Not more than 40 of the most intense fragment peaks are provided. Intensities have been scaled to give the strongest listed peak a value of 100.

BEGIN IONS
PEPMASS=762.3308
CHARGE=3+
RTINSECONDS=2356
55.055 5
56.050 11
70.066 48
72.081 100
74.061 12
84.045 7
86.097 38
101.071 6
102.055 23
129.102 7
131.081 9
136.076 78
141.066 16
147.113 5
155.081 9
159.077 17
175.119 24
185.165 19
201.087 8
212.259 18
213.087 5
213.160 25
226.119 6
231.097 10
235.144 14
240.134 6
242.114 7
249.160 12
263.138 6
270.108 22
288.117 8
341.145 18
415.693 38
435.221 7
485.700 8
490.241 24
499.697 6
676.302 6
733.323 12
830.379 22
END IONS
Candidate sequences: {"GTDREEM(+15.99)YVGTEAPGADWER": "90%"}
Mods: oxidation on M7
Chemical formula: C95H141N27O37S
Calculated monoisotopic mass: 2283.9702 Da
Error: +0.1 ppm
Share of listed intensity explained: 76%
Bond coverage: 7 of 19
Protein match: Valine--tRNA ligase (valS, A0A3F3GZL7)
Residues: 435-454
Protein's organism: Fructobacillus tropaeoli
Order not fixed by the main ion series: G1-T2, D3-Y8, V9-A13, A16-D17, W18-E19
Ions assigned:
175.12  y1
490.24  y3
676.30  y5
733.32  y6
830.38  y7
415.69  y7^2
159.08  b2
499.70  b8^2
141.07  b2-H2O
131.08  a2
155.08  int PG
201.09  int EA
213.09  int TE-H2O
226.12  int APG
231.10  int TE
235.14  int YV-CO
263.14  int YV
270.11  int GTE-H2O
288.12  int GTE
341.15  int PGAD
70.07  imm. P
72.08  imm. V
74.06  imm. T
84.05  imm. E-H2O
102.06  imm. E
136.08  imm. Y

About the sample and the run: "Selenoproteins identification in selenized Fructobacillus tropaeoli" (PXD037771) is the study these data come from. Source organism: Fructobacillus tropaeoli. Cell-free extract separated by SEC (Superdex 200) with ICP-MS detection of Se; main peak collected, reduced (DTT), alkylated (iodoacetamide), trypsin digested on filter; nanoLC C18 90 min gradient, Q Exactive HF MS/MS. Experimental condition: strain: CRL 2034; material: cell-free extract; medium: MRSf; time: 24 h growth; extract: size-exclusion chromatography selenium peak fraction, trypsin digest. Proteins were proteolysed with trypsin. Setup: Q Exactive HF, HCD.